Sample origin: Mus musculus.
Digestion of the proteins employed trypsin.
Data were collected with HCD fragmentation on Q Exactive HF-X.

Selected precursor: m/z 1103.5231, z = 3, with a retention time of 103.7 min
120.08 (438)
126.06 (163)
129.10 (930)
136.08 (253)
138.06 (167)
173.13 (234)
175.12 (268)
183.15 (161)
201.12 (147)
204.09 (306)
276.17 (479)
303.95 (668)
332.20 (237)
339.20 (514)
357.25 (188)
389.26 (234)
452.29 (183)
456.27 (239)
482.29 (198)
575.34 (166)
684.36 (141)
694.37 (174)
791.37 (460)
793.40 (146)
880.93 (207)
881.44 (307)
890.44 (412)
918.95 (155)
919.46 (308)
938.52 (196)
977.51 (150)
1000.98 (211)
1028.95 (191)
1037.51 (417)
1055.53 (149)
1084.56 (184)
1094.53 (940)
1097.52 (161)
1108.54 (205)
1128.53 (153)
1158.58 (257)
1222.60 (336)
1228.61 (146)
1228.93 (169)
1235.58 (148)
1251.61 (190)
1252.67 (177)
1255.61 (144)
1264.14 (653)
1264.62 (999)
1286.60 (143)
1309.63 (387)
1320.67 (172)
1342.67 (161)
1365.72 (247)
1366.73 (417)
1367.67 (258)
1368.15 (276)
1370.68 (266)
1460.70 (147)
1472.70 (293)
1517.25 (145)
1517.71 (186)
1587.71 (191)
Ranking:
#1 FKLWYTVDKAPDAWDYSQGFVNEEMIR	90%
Modified residues: none; Elemental formula: C154H218N36O44S; Calculated mass: 3307.5648 Da; Precursor error: -5.2 ppm; Matched intensity: 38%; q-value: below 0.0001; Source protein: NADH-cytochrome b5 reductase 3 (Cyb5r3, Q9DCN2); Protein positions: 233-259; Taxon: Mus musculus; Precursor neutral mass: 3307.547 Da; Order taken from the database: F1-K2, Y5-T6, K9-A10, P11-W14, N22-I26
Annotated peaks:
imm. F 120.08
imm. Y 136.08
y1 175.12
b2 276.17
b3 389.26
b4 575.34
y6 791.37
y7 890.44
b15 2+ 918.95
b15 2+ iso1 919.46
b7 938.52
y17 2+ 1028.95
y8 1037.51
y9 1094.53
precursor-H2O 3+ 1097.52
y19 2+ 1128.53
y10 1222.60
y21 2+ 1235.58
b10 1252.67
y11 1309.63
y12 1472.70
y13 1587.71